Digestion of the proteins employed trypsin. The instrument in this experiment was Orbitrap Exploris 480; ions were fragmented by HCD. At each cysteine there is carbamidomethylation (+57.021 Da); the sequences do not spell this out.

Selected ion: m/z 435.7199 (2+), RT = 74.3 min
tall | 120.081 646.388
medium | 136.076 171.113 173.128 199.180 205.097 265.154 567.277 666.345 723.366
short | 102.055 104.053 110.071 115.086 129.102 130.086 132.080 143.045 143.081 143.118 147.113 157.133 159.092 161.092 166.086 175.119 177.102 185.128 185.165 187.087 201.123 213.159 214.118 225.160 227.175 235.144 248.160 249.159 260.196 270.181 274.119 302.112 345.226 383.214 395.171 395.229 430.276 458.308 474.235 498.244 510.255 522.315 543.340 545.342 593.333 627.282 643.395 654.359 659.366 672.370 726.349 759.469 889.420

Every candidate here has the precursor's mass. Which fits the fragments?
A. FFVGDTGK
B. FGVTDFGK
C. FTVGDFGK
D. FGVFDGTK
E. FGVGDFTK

Candidate E.

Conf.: 99%
Labelled peaks:
imm F 120.081
y1-H2O 129.102
y1-NH3 130.086
y1 147.113
a2 177.102
b2-H2O 187.087
b2 205.097
internal GVG 214.118
y2 248.160
y3 395.229
y4 510.255
y5 567.277
y6 666.345
y7 723.366